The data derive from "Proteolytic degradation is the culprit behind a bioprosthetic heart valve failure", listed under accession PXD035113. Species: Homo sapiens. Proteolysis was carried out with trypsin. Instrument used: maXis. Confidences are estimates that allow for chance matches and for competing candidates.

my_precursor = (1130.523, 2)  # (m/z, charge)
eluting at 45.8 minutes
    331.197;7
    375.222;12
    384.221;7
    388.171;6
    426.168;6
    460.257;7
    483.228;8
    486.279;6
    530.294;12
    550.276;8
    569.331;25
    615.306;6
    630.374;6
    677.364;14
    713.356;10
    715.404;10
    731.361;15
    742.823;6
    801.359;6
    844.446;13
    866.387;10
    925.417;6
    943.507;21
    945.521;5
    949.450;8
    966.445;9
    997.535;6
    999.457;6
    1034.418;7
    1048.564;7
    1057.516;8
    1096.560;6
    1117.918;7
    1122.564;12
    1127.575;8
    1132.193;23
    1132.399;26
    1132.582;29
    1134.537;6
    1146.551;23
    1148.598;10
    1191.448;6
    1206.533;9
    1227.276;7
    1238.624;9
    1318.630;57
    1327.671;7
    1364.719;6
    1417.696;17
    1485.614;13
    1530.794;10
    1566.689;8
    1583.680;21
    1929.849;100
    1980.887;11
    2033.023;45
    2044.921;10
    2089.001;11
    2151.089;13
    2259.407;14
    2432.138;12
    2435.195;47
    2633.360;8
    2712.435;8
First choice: YYGGGYGSTQATFMVFQALAQ, 60%; alternatively other, 40%
Peak identities:
331.20: y3
384.22: y4-H2O
530.29: y5
677.36: y6
1034.42: b10
1583.68: b15
1929.85: b18